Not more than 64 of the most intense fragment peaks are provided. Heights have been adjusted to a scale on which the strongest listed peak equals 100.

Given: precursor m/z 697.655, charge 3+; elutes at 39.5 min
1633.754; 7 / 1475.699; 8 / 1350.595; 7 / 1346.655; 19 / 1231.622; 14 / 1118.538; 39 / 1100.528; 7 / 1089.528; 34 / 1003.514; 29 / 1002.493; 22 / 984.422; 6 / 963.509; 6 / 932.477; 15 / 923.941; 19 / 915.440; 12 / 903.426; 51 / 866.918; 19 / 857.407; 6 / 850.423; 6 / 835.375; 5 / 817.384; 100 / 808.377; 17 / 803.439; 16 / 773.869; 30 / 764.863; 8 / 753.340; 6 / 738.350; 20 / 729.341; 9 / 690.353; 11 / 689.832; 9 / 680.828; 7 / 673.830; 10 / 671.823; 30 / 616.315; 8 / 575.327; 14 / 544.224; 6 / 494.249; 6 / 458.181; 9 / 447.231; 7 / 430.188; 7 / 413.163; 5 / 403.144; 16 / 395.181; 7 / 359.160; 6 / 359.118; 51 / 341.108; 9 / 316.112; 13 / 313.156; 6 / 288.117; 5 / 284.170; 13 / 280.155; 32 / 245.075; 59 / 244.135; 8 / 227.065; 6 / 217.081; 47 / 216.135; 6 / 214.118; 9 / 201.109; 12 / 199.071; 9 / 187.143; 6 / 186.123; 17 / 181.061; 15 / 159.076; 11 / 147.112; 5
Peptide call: DENVSAEDLDAELDKYHK
Confidence: 99%
Modified residues: none; Molecular formula: C88H135N23O36
Assigned peaks: {"y1": 147.112, "internal SA": 159.076, "internal NV-CO": 186.123, "internal NV": 214.118, "a2": 217.081, "b2-H2O": 227.065, "b2": 245.075, "y2": 284.170, "internal SAE": 288.117, "internal AED": 316.112, "b3-H2O": 341.108, "b3": 359.118, "internal SAED": 403.144, "a4": 430.188, "y3": 447.231, "b4": 458.181, "y4": 575.327, "y10(2+)": 616.315, "y11(2+)": 673.830, "y5": 690.353, "y12-H2O(2+)": 729.341, "y12(2+)": 738.350, "y13-H2O(2+)": 764.863, "y13(2+)": 773.869, "y6": 803.439, "y14-H2O(2+)": 808.377, "y14(2+)": 817.384, "y15(2+)": 866.918, "y16(2+)": 923.941, "y7": 932.477, "y8": 1003.514, "y9-H2O": 1100.528, "y9": 1118.538, "y10": 1231.622, "y11": 1346.655, "y12": 1475.699, "y14": 1633.754}

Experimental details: Species: Arabidopsis thaliana. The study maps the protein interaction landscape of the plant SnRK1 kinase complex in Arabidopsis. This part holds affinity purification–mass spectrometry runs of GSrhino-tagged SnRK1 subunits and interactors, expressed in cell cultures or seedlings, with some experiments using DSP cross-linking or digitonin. Proteins were subjected to digestion with trypsin.